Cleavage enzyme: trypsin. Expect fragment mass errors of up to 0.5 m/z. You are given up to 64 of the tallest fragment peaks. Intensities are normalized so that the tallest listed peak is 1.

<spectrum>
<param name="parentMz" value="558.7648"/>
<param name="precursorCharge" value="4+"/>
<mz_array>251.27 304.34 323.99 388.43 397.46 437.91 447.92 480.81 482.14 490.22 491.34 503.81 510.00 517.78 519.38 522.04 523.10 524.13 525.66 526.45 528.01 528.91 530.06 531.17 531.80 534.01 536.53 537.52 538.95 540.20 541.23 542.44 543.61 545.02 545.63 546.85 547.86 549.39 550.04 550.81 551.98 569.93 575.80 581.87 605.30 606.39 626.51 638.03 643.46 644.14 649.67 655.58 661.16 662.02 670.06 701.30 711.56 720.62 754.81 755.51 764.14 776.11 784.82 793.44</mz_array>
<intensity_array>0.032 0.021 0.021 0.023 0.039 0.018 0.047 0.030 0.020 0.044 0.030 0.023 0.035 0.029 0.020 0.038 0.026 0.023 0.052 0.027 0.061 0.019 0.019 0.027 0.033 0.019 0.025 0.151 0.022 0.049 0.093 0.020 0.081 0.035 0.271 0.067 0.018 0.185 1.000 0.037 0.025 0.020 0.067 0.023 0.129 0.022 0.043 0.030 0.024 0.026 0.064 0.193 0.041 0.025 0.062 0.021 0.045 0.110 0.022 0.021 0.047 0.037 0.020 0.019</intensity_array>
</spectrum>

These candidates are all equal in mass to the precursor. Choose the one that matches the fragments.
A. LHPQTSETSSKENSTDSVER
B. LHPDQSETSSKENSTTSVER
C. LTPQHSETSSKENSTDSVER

Option A. Number of matched b and y ions: 21 for A, 11 for B and 19 for C.

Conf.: 99%
Labelled peaks: 251.27 (b2), 490.22 (y4), 543.61 (b15+++), 549.39 (a5), 605.30 (y5), 606.39 (y5 13C), 720.62 (y13++ or b13++)